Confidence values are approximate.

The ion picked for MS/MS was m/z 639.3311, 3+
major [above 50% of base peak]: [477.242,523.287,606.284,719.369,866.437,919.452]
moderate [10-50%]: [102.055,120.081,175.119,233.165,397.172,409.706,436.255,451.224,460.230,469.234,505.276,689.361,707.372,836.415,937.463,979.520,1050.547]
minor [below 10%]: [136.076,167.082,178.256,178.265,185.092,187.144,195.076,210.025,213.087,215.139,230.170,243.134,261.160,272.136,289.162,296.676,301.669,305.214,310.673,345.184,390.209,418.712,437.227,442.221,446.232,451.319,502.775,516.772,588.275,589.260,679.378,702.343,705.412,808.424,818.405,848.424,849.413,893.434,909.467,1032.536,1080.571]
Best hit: (tmtpro)-MSPSETLFLESTNR (99%)
Modified residues: a TMTpro tag on the N-terminus
Calculated monoisotopic mass: 1914.9682 Da
Precursor mass error: +1.7 ppm
Explained intensity: 80%
Bond coverage: 12 of 13
Peak annotations: 102.06 is imm E; 120.08 is imm F; 167.08 is int SP-H2O; 175.12 is y1+; 185.09 is int SP; 187.14 is int TL-CO; 215.14 is int TL; 233.17 is int LF-CO; 243.13 is int LE; 261.16 is int LF; 272.14 is y2-NH3+; 289.16 is y2+; 305.21 is cleaved tag; 390.21 is y3+; 436.26 is b1+; 477.24 is y4+; 505.28 is b2-H2O+; 523.29 is b2+; 588.28 is y5-H2O+; 589.26 is y5-NH3+; 606.28 is y5+; 679.38 is a4+; 689.36 is b4-H2O+; 702.34 is y6-NH3+; 707.37 is b4+; 719.37 is y6+; 808.42 is a5+; 818.41 is b5-H2O+; 836.42 is b5+; 848.42 is y7-H2O+; 849.41 is y7-NH3+; 866.44 is y7+; 909.47 is a6+; 919.45 is b6-H2O+; 937.46 is b6+; 979.52 is y8+; 1032.54 is b7-H2O+; 1050.55 is b7+; 1080.57 is y9+

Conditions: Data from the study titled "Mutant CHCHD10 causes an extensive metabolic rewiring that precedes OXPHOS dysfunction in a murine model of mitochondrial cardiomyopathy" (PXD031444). This one is from Mus musculus. Peptides were generated by digestion with trypsin. The fragmentation method was HCD, and the measurements were made on Orbitrap Fusion Lumos.